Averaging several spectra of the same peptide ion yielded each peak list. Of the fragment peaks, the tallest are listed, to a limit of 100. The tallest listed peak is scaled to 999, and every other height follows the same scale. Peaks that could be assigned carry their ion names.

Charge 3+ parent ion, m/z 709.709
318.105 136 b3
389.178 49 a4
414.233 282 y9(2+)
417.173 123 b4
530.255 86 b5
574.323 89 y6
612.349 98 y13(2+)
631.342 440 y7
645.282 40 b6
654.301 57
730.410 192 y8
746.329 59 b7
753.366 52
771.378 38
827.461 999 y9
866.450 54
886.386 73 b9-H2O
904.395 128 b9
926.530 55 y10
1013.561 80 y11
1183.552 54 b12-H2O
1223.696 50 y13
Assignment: GMEVIDTGTPLSVPVGGATLGR
Confidence in the match: 0.99
Modified residues: none
Formula: C91H155N25O31S
Calculated monoisotopic mass: 2126.1042 Da
Matched intensity: 94%
Cleavages seen: 12 of 21
Protein's organism: Zea mays
Residues the ladder does not order: G1-E3, G8-T9, P10-L11, G17-R22

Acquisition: Biological source: Zea mays. Note that fragmentation was by CID.